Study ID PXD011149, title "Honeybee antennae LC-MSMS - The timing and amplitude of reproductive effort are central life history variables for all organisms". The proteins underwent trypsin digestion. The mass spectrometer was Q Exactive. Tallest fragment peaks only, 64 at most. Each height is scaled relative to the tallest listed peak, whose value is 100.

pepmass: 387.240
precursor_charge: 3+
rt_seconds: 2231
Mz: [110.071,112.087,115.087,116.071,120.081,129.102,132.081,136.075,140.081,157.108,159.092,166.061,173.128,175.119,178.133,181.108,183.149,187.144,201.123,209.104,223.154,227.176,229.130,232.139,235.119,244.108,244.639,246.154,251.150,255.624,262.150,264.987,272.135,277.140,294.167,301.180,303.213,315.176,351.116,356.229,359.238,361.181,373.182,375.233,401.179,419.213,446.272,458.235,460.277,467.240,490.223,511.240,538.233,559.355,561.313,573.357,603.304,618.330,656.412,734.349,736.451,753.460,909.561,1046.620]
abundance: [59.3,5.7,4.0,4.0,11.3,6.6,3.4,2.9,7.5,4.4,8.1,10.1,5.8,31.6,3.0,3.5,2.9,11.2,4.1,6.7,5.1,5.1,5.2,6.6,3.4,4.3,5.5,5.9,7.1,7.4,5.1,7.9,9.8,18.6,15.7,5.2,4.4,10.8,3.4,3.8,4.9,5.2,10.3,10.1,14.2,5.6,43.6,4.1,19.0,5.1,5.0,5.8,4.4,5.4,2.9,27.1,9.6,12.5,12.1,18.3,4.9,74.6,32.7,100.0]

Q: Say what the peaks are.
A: 175.119 [y1+], 246.154 [y2+], 359.238 [y3+], 446.272 [y4+], 559.355 [y5+], 656.412 [y6+], 753.460 [y7+], 909.561 [y8+], 1046.620 [y9+], 251.150 [b2+], 301.180 [b5++], 157.108 [y1-H2O+], 229.130 [y2-NH3+], 223.154 [a2+], 173.128 [IS-CO internal], 201.123 [IS internal], 294.167 [HR internal], 110.071 [Imm-H], 112.087 [Imm-R-NH3]

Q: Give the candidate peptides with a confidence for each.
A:
1) IHRPPISLAR (prob. 99%)

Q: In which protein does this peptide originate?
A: Large ribosomal subunit protein eL18 (102654426, A0A7M7GSV9), residues 56 to 65.

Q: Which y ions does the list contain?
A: y1, y2, y3, y4, y5, y6, y7, y8 and y9.